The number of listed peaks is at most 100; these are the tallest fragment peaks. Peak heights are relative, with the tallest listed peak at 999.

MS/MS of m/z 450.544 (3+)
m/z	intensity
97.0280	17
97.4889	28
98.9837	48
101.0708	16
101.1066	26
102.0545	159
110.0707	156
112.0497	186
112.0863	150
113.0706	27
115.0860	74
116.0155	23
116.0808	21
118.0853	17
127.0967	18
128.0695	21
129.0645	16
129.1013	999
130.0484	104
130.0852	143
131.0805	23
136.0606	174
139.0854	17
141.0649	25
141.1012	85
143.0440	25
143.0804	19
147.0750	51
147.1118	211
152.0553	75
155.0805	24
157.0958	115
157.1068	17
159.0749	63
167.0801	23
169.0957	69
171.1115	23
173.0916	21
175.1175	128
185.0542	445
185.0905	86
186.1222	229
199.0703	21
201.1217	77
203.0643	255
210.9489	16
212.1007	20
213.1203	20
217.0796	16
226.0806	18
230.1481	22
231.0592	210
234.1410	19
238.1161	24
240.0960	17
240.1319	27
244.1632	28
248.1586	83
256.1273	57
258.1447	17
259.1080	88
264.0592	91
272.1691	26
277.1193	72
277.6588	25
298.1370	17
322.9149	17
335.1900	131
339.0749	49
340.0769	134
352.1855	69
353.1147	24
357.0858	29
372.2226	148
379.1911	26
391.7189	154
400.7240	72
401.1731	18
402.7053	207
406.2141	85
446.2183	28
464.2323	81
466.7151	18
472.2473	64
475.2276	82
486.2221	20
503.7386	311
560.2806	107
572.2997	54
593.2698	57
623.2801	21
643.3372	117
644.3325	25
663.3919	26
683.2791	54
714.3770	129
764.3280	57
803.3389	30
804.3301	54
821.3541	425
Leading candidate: DDLGKGGNEESTK - almost certain
PTMs: none | Formula: C53H88N16O25 | Theoretical neutral mass: 1348.6107 Da | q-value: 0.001 | Source protein: Superoxide dismutase [Cu-Zn] (Sod1, P07632) | Residues: 125-137 | Termini: one end was not made by the enzyme
Matched peaks: 147.1118 = y1; 248.1586 = y2; 335.1900 = y3; 464.2323 = y4; 593.2698 = y5; 764.3280 = y7; 821.3541 = y8; 475.2276 = y9^2+; 503.7386 = y10^2+; 560.2806 = y11^2+; 231.0592 = b2; 129.1013 = y1-18; 130.0852 = y1-17; 230.1481 = y2-18; 446.2183 = y4-18; 803.3389 = y8-18; 804.3301 = y8-17; 466.7151 = y9-17^2+; 256.1273 = b5-18^2+; 203.0643 = a2; 101.1066 = immonium K; 102.0545 = immonium E

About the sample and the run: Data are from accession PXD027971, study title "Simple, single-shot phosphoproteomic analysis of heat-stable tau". Species in the dataset: Macaca mulatta and Rattus norvegicus. Digested with trypsin. Recorded on Q Exactive.